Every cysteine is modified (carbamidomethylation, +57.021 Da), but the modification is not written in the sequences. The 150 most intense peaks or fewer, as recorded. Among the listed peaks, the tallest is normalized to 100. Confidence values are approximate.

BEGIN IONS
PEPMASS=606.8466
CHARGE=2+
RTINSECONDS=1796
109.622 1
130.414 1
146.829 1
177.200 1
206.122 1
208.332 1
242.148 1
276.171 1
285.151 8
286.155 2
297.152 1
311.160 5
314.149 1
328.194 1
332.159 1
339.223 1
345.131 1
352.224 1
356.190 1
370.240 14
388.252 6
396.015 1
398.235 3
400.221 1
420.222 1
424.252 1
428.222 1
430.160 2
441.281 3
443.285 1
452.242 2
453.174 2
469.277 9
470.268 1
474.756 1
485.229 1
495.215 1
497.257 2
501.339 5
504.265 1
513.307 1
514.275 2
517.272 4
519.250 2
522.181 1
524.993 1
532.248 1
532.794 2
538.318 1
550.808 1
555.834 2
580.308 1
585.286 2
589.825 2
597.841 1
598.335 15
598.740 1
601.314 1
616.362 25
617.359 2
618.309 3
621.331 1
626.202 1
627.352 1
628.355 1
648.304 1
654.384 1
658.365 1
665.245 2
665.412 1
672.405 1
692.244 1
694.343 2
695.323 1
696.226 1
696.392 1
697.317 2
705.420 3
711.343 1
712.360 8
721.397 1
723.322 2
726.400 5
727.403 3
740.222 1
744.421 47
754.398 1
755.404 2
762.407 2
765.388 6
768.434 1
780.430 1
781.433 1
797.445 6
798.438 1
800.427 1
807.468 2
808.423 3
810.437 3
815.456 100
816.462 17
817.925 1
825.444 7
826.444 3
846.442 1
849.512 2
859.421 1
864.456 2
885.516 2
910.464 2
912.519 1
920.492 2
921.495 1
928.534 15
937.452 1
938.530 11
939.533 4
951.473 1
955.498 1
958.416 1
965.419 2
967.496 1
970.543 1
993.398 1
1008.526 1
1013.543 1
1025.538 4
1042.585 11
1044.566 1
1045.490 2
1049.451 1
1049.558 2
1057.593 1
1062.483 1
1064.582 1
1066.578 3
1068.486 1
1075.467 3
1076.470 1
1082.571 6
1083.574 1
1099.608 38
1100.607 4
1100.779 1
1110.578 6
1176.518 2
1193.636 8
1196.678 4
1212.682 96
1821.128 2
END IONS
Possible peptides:
1) IGNIAQDLLQK	near certain
Elemental formula: C53H93N15O17
Calculated mass: 1211.6874 Da
Error: -7.2 ppm
Protein's organism: Periconia digitata
Measured neutral mass: 1211.679 Da
Specificity: one end was not made by the enzyme
Order not fixed by the main ion series: none
Ions assigned: 388.252 = y3 | 501.339 = y4 | 616.362 = y5 | 744.421 = y6 | 815.456 = y7 | 928.534 = y8 | 1042.585 = y9 | 1099.608 = y10 | 285.151 = b3 | 398.235 = b4 | 469.277 = b5 | 712.360 = b7 | 825.444 = b8 | 938.530 = b9 | 1066.578 = b10 | 370.240 = y3-18 | 726.400 = y6-18 | 797.445 = y7-18 | 798.438 = y7-17 | 1025.538 = y9-17 | 1082.571 = y10-17 | 452.242 = b5-17 | 580.308 = b6-17 | 694.343 = b7-18 | 695.323 = b7-17 | 808.423 = b8-17 | 1049.558 = b10-17 | 441.281 = a5 | 597.841 = precursor-18(2+) | 598.335 = precursor-17(2+) | 1212.682 = precursor | 242.148 = internal LQ | 356.190 = internal GNIA | 286.155 = b3 M+1 | 727.403 = y6-18 M+1 | 816.462 = y7 M+1 | 826.444 = b8 M+1 | 939.533 = b9 M+1 | 1083.574 = y10-17 M+1 | 1100.607 = y10 M+1

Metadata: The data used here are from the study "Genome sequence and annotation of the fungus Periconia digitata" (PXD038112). The specimen is from Periconia digitata. Conditions of this sample: strain: Y3 (CNCM I-4278); material: mycelium. Protease: trypsin. The data come from timsTOF Pro.